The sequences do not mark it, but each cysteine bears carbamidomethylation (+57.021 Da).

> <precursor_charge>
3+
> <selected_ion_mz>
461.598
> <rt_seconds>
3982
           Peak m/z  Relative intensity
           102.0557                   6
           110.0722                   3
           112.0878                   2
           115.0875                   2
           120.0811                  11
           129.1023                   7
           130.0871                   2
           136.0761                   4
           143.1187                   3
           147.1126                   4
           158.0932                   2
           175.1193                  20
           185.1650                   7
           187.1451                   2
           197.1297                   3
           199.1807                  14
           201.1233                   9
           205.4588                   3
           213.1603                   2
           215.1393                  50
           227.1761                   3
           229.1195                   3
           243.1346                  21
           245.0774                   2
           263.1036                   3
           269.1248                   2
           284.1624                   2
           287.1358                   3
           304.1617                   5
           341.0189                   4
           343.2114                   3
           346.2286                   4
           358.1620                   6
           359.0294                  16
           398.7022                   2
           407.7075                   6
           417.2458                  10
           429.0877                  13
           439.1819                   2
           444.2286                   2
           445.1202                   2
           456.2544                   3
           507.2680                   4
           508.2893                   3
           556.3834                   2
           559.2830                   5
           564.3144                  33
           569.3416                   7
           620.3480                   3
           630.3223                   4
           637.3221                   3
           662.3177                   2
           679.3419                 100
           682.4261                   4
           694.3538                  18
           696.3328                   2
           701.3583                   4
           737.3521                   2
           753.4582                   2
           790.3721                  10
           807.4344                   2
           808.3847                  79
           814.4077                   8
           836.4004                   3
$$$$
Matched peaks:
102.0557,immonium E
112.0878,immonium R-NH3
158.0932,y1-NH3
175.1193,y1
343.2114,y3
456.2544,b4
559.2830,y5
569.3416,b5
630.3223,y6
682.4261,b6
701.3583,y7
753.4582,b7
Possible sequences:
* RGLELLAASEAPR: highly likely
Elemental formula: C59H103N19O19 | Intensity explained: 11% | Backbone bonds with an ion: 7 of 12 | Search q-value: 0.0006 | Protein match: Active regulator of SIRT1 (RPS19BP1, Q86WX3) | Protein positions: 8-20 | Protein's organism: Homo sapiens | Observed mass: 1381.772 Da

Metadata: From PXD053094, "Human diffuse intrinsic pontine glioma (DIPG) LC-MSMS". The material is from Homo sapiens. The study examines how H3.3K27M oncohistones drive CREB5/ID1 expression to sustain stem-like states in diffuse intrinsic pontine glioma cells, and how CREB5 cooperates with BRG1. Flag-tag immunoprecipitation coupled with mass spectrometry was used to identify interaction partners of a Flag-tagged bait, compared with an empty-vector control. Sample details: material: anti-Flag immunoprecipitate from whole-cell lysate; extract: Flag affinity pull-down, SDS-PAGE gel bands. Peptides were produced with trypsin as the protease. The instrument in this experiment was Q Exactive HF; ions were fragmented by HCD.